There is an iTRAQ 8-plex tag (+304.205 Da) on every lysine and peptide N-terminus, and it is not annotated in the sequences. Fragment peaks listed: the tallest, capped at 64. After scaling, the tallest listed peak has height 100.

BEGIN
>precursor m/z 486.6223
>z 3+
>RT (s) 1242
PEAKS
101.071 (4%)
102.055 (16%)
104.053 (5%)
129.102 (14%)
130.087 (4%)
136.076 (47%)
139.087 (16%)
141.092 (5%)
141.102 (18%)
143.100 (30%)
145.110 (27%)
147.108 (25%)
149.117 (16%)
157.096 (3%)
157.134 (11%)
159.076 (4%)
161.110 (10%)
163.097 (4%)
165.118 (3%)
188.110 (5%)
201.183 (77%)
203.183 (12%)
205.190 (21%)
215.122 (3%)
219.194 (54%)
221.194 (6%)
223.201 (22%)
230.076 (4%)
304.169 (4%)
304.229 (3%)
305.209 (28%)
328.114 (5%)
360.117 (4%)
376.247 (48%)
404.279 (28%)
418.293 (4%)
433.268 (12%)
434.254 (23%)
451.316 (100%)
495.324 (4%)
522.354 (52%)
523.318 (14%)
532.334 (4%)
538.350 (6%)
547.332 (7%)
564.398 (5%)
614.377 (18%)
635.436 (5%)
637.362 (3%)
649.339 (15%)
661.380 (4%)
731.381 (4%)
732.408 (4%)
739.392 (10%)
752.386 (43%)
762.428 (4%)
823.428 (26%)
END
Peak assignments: {"451.316": "y1 +K", "522.354": "y2 +A", "635.436": "y3 +L", "376.247": "b1 +A", "523.318": "b2 +F", "637.362": "b3 +N", "752.386": "b4 +D", "823.428": "b5 +A", "495.324": "a2"}
Best match: AFNDALAK [99%]
PTMs: only the fixed ones
Molecular formula: C52[13C]14H108N16[15N]2O18
Calculated monoisotopic mass: 1456.8499 Da
Error: -3.3 ppm
Share of listed intensity explained: 31%
Cleavages seen: 7 of 7
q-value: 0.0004
Observed mass: 1456.845 Da

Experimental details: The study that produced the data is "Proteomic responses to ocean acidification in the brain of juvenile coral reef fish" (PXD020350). Taxon: Acanthochromis polyacanthus. Whole brain proteins from AllPrep flow-through, acetone precipitated, urea lysis, trypsin digestion, Sep-Pak desalting, iTRAQ 8-plex labelling of pooled samples, SCX fractionation into 15 fractions, nanoLC-MS/MS on Q Exactive HF, positive mode, top-10 HCD, three technical replicates. Conditions of this sample: material: whole brain; time: juvenile, 5 weeks old; extract: protein, tryptic peptides, SCX fractionated; mixed channels: control and elevated CO2 (short-term, long-term, inter-generational) for sensitive and tolerant parental phenotypes. The digest was prepared with trypsin. The mass spectrometer used for acquisition was Q Exactive HF.